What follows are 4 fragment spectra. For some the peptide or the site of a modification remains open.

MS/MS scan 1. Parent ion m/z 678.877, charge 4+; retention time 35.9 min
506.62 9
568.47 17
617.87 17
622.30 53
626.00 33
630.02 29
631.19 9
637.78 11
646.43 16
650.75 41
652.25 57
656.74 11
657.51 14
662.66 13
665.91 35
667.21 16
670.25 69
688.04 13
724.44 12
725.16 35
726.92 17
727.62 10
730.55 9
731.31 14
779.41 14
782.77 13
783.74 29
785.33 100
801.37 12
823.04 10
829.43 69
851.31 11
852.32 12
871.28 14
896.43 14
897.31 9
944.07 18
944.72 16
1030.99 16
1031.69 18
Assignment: INK[Label:2H(4)]YESSPSHIELVVTEK[Label:2H(4)]EEAVAK[Label:2H(4)]
Estimated probability: 0.99
Modified residues: a SILAC label on K3, a SILAC label on K18 and a SILAC label on K24 | Molecular formula: C119H182[2H]12N30O41 | Explained intensity: 38% | Order taken from the database: I1-N2, Y4-E5, P8-S9, L13-V14, T16-K24
Identified fragments: 652.25 (b5), 662.66 (y12(2+)), 726.92 (y13(2+)), 783.74 (y14(2+)), 785.33 (y21(3+)), 801.37 (b14(2+)), 829.43 (y22(3+)), 851.31 (b15(2+)), 852.32 (y15(2+)), 944.07 (y17(2+)), 1030.99 (y19(2+))

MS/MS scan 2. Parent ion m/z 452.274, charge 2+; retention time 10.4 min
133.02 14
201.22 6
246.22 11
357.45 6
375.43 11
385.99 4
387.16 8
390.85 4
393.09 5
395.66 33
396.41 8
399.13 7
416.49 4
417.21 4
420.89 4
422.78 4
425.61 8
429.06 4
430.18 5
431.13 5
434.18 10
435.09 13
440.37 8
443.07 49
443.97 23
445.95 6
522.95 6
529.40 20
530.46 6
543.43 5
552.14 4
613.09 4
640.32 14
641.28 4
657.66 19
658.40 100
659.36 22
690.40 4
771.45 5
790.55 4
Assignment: LK[Label:2H(4)]EYQSK[Label:2H(4)]
Estimated probability: 0.95
Modified residues: a SILAC label on K2 and a SILAC label on K7 | Molecular formula: C40H58[2H]8N10O13 | Explained intensity: 58% | Order taken from the database: Y4-K7
Identified fragments: 246.22 (b2), 357.45 (b3-H2O), 375.43 (b3), 395.66 (y6(2+)), 443.07 (parent-H2O(2+)), 529.40 (y4), 530.46 (y4+i), 640.32 (y5-H2O), 658.40 (y5), 659.36 (y5+i), 790.55 (y6)

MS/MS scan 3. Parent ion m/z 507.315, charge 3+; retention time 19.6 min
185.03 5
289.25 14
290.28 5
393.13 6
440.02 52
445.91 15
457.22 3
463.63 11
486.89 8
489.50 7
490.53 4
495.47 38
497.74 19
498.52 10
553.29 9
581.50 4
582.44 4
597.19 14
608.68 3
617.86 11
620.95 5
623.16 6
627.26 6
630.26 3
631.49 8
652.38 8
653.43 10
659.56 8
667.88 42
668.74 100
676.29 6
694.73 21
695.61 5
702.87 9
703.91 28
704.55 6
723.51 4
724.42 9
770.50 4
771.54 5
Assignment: IATEASK[Label:2H(4)]LAAYNK[Label:2H(4)]K[Label:2H(4)]
Estimated probability: 0.80
Also possible: anything else, 0.20
Identified fragments: 185.03 (b2), 553.29 (y10(2+) or b11-H2O(2+)), 617.86 (y11(2+)), 631.49 (y5), 668.74 (y12(2+)), 703.91 (y13(2+))

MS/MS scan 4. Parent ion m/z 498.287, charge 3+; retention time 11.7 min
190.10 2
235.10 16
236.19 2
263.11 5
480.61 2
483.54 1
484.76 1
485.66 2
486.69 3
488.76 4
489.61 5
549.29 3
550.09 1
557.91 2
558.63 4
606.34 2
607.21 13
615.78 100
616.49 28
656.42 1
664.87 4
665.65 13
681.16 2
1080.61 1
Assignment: YVDEQSK[Label:2H(4)]NELK[Label:2H(4)]K[Label:2H(4)]
Estimated probability: 0.90
Modified residues: a SILAC label on K7, a SILAC label on K11 and a SILAC label on K12 | Molecular formula: C64H93[2H]12N17O23 | Explained intensity: 64% | Source protein: Small ribosomal subunit protein uS9A (RPS16A, P0CX51) | Order taken from the database: E4-K12
Identified fragments: 235.10 (a2), 263.11 (b2), 558.63 (y9(2+)), 615.78 (y10(2+)), 665.65 (y11(2+))

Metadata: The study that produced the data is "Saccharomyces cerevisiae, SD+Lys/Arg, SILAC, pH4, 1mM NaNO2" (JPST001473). Material from Saccharomyces cerevisiae was analysed. The study asks how nitrite-derived reactive nitrogen species impair yeast ethanol fermentation, focusing on tyrosine nitration of pyruvate decarboxylase Pdc1. For proteomics, a SILAC design was used: light-labelled untreated cells and heavy-labelled cells treated with 1 mM acidified nitrite for 1 h were mixed, separated by SDS-PAGE, and the gel slices were digested and analysed to find nitrated or aminotyrosine peptides. Digestion enzyme: trypsin. Fragment spectra were generated by CID and measured on LTQ Orbitrap. Fragment masses are of low resolution, good to about 0.5 m/z.